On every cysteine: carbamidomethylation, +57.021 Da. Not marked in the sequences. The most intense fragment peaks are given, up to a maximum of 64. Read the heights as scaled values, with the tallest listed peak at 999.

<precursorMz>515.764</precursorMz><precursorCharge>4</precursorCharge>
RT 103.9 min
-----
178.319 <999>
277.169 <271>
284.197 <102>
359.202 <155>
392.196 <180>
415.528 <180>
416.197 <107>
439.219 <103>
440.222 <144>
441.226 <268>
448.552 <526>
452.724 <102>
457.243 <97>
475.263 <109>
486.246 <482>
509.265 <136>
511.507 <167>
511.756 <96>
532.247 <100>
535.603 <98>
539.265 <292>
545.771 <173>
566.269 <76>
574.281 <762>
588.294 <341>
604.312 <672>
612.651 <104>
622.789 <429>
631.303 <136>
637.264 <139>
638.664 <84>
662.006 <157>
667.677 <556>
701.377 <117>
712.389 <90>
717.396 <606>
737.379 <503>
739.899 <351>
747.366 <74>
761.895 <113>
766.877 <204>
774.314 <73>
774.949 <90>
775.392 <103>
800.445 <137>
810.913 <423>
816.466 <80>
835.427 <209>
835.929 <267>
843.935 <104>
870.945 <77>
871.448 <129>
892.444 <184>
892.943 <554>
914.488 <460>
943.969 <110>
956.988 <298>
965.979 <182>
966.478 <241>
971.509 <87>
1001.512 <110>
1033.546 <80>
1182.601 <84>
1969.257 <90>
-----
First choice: MKDFDPKNPGNVLFYFK
Confidence: 0.99
Chemical formula: C98H142N22O25S
Calculated mass: 2059.0237 Da
Cleavages seen: 14 of 16
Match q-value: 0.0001
Order taken from the database: P6-K7, N8-P9
Annotation: c2 (277.169), y5^2 (359.202), c3 (392.196), b11^3 (415.528), c7^2 (440.222), z3 (441.226), b12^3 (448.552), y3 (457.243), y12^3 (475.263), b13^3 (486.246), precursor-17^4 (511.507), precursor-17^4 13C (511.756), c4 (539.265), c9^2 (545.771), c10^2 (574.281), z4 (588.294), y4 (604.312), b11^2 (622.789), c11^2 (631.303), b5 (637.264), z5 (701.377), y12^2 (712.389), y5 (717.396), c13^2 (737.379), z13^2 (761.895), z6 (800.445), c14^2 (810.913), y6 (816.466), z14^2 (835.427), z14^2 13C (835.929), c15^2 (892.444), z15^2 (892.943), z7 (914.488), z16^2 (956.988), c16^2 (965.979), c16^2 13C (966.478), z8 (971.509), z10 (1182.601)

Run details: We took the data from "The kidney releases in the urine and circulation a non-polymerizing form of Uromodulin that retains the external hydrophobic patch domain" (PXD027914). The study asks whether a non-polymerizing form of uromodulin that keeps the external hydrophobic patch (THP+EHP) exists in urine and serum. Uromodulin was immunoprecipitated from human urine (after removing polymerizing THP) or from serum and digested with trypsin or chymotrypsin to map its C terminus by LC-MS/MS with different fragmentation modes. The sample: organism: Homo sapiens; method: Orbitrap Fusion Lumos, trypsin digest, EThcD. Protein cleavage by trypsin. Fragmentation | EThcD.